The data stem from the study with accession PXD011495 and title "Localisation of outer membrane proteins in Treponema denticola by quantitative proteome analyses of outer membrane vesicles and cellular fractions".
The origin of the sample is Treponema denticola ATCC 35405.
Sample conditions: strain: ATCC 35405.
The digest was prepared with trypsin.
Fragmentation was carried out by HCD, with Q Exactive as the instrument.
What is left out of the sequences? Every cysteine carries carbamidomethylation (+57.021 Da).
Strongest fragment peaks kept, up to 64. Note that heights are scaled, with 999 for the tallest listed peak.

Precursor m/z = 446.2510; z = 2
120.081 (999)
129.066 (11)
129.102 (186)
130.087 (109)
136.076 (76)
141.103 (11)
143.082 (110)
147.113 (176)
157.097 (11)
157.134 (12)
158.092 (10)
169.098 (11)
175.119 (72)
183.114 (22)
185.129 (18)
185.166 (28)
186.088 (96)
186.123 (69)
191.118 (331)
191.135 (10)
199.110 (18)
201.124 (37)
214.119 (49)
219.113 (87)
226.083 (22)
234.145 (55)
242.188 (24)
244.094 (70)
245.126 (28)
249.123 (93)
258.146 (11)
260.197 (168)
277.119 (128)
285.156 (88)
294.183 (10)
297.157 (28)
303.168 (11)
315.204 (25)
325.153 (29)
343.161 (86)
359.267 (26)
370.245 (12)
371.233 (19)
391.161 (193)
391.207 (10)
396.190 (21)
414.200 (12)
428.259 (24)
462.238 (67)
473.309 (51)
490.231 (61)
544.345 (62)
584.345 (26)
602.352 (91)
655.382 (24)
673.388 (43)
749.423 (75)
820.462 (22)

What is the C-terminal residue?
Lysine [K].

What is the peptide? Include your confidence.
AAFENVIK (confidence 99%)

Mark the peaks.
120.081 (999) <imm(F)>
129.066 (11) <unknown>
129.102 (186) <y1-H2O>
130.087 (109) <y1-NH3>
136.076 (76) <unknown>
141.103 (11) <unknown>
143.082 (110) <b2>
147.113 (176) <y1>
157.097 (11) <unknown>
157.134 (12) <unknown>
158.092 (10) <unknown>
169.098 (11) <unknown>
175.119 (72) <unknown>
183.114 (22) <unknown>
185.129 (18) <unknown>
185.166 (28) <unknown>
186.088 (96) <unknown>
186.123 (69) <internal NV-CO>
191.118 (331) <internal AF-CO>
191.135 (10) <unknown>
199.110 (18) <unknown>
201.124 (37) <unknown>
214.119 (49) <internal NV>
219.113 (87) <internal AF>
226.083 (22) <internal EN-H2O>
234.145 (55) <unknown>
242.188 (24) <y2-H2O>
244.094 (70) <internal EN>
245.126 (28) <unknown>
249.123 (93) <internal FE-CO>
258.146 (11) <unknown>
260.197 (168) <y2>
277.119 (128) <internal FE>
285.156 (88) <unknown>
294.183 (10) <unknown>
297.157 (28) <unknown>
303.168 (11) <unknown>
315.204 (25) <unknown>
325.153 (29) <internal ENV-H2O>
343.161 (86) <internal ENV>
359.267 (26) <y3>
370.245 (12) <unknown>
371.233 (19) <unknown>
391.161 (193) <internal FEN>
391.207 (10) <unknown>
396.190 (21) <unknown>
414.200 (12) <unknown>
428.259 (24) <unknown>
462.238 (67) <unknown>
473.309 (51) <y4>
490.231 (61) <internal FENV>
544.345 (62) <unknown>
584.345 (26) <y5-H2O>
602.352 (91) <y5>
655.382 (24) <unknown>
673.388 (43) <unknown>
749.423 (75) <y6>
820.462 (22) <y7>

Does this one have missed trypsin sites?
Missed cleavages: none.

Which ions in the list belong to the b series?
b2.

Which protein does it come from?
DUF4375 domain-containing protein (TDE_0555, Q73Q88), residues 89 to 96.

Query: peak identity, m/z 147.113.
The peak at m/z 147.113 is the ion y1, which here means the last residue (K), charge 1+.